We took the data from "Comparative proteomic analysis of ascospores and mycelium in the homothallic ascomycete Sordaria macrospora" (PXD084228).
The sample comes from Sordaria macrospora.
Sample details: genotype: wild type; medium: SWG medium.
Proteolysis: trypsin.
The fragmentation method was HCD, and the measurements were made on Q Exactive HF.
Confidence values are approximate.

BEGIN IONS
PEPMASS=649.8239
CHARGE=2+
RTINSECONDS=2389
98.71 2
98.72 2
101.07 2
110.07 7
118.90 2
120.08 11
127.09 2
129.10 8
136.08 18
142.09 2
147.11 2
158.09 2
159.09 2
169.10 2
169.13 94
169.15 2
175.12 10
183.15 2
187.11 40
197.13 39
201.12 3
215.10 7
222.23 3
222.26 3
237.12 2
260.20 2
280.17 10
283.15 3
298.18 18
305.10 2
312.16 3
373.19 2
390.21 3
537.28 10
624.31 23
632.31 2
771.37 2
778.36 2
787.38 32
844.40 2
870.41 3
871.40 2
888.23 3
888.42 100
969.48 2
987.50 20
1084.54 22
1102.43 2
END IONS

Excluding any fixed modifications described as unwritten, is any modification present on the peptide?
Nope.

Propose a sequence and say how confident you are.
  DVPVTYSFTNR: secure, 99%

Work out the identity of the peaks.
175.12 is y1, 390.21 is y3, 537.28 is y4, 624.31 is y5, 787.38 is y6, 888.42 is y7, 987.50 is y8, 1084.54 is y9, 215.10 is b2, 312.16 is b3, 158.09 is y1-NH3, 373.19 is y3-NH3, 870.41 is y7-H2O, 871.40 is y7-NH3, 969.48 is y8-H2O, 187.11 is a2, 169.13 is internal VP-CO, 197.13 is internal VP, 201.12 is internal VT, 280.17 is internal PVT-H2O, 298.18 is internal PVT, 120.08 is immonium F, 136.08 is immonium Y